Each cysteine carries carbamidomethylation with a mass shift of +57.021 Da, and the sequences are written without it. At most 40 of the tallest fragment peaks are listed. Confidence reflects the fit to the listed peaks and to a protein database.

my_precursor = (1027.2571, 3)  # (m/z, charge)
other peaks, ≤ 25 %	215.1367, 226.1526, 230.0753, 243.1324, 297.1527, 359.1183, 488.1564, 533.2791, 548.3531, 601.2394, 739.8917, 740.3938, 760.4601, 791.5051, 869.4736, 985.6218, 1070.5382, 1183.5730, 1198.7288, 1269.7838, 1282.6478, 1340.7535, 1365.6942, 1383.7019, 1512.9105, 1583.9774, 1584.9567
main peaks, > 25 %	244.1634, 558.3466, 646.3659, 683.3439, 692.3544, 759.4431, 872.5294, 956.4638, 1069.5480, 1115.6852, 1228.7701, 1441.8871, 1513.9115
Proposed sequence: NDEELNKLLGGVTIAAGGVLPNIHAILLPK [99%]
Mods: none
Monoisotopic mass: 3078.7441 Da
Mass error: +1.7 ppm
Backbone bonds with an ion: 16 of 29
From protein: Histone H2A (PTTT1_LOCUS54845, A0A8J9X9J9)
Location: 91-120
Organism: Phaeodactylum tricornutum
Residues whose order the peaks leave open: N1-D2, N6-L8, G17-V19, P21-I23, H24-L28, P29-K30
Marked peaks:
215.1367: internal TI
226.1526: y2-H2O
230.0753: b2
243.1324: internal EL
244.1634: y2
359.1183: b3
488.1564: b4
533.2791: internal PNIHA
558.3466: y10^2
601.2394: b5
646.3659: internal PNIHAI
683.3439: b13-H2O^2
692.3544: b13^2
739.8917: b14-H2O^2
740.3938: b14-NH3^2
791.5051: y7
956.4638: b8
1069.5480: b9
1115.6852: y10
1183.5730: b11
1228.7701: y11
1282.6478: b12
1365.6942: b13-H2O
1383.7019: b13
1441.8871: y14
1512.9105: y15
1513.9115: y15+i
1583.9774: y16

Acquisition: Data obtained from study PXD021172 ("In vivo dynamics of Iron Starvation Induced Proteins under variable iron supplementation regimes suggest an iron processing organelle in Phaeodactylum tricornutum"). Sample from Phaeodactylum tricornutum. Recorded for this sample: material: cells. enzyme=trypsin. The experiment used Q Exactive Plus as its mass spectrometer.